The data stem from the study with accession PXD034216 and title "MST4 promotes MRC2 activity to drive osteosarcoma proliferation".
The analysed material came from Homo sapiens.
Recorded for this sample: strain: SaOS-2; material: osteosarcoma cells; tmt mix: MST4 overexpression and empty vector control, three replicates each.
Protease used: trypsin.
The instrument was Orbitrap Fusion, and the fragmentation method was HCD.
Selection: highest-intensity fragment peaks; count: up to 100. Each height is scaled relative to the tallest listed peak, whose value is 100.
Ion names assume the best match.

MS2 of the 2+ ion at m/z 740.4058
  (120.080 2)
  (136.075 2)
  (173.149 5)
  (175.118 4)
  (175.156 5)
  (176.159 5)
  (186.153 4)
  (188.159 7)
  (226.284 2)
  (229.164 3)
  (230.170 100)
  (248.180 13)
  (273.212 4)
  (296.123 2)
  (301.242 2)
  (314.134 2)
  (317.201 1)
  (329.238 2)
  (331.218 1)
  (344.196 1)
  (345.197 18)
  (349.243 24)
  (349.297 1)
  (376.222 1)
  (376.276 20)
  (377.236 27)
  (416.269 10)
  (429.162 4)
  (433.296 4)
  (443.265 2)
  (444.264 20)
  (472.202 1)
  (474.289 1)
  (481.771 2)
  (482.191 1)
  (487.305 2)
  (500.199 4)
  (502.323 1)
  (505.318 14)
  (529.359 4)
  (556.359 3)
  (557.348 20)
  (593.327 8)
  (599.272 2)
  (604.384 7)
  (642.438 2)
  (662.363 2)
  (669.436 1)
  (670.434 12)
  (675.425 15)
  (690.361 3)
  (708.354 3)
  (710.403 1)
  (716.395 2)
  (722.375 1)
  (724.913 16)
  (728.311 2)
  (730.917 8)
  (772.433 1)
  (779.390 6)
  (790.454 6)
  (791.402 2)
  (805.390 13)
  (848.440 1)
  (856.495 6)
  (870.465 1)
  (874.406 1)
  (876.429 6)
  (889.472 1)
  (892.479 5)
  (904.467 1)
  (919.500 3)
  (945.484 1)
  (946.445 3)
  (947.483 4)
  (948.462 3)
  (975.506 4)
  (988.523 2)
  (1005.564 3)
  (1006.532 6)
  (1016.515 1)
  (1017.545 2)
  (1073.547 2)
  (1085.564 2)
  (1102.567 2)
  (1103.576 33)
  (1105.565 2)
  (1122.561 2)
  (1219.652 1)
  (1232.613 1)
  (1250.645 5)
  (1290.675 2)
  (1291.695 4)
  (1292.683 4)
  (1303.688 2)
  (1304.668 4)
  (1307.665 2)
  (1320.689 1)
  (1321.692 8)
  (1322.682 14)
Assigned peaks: 376.276 is y1 +K[+229.1629]; 505.318 is y2 +E; 604.384 is y3 +V; 675.425 is y4 +A; 790.454 is y5 +D; 919.500 is y6 +E; 1006.532 is y7 +S; 1103.576 is y8 +P; 377.236 is b1 +[+229.1629]-F; 474.289 is b2 +P; 690.361 is b4 +SE; 805.390 is b5 +D; 876.429 is b6 +A; 975.506 is b7 +V; 487.305 is y2-H2O; 772.433 is y5-H2O; 988.523 is y7-H2O; 1085.564 is y8-H2O; 349.243 is a1; 296.123 is int(PSE-H2O); 314.134 is int(PSE); 429.162 is int(PSED); 500.199 is int(PSEDA); 120.080 is F immonium; 230.170 is tag ion
Match: [+229.1629]-FPSEDAVEK[+229.1629]
Assignment confidence: 0.99
Modifications: a TMT 6/10/11-plex tag on the N-terminus and a TMT 6/10/11-plex tag on K9 | Molecular formula: C61[13C]8H108N12[15N]2O21 | Calculated mass: 1478.8023 Da | Mass error: -3.5 ppm | Matched intensity: 50% | Backbone bonds with an ion: 8 of 8 | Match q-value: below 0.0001 | Order taken from the database: none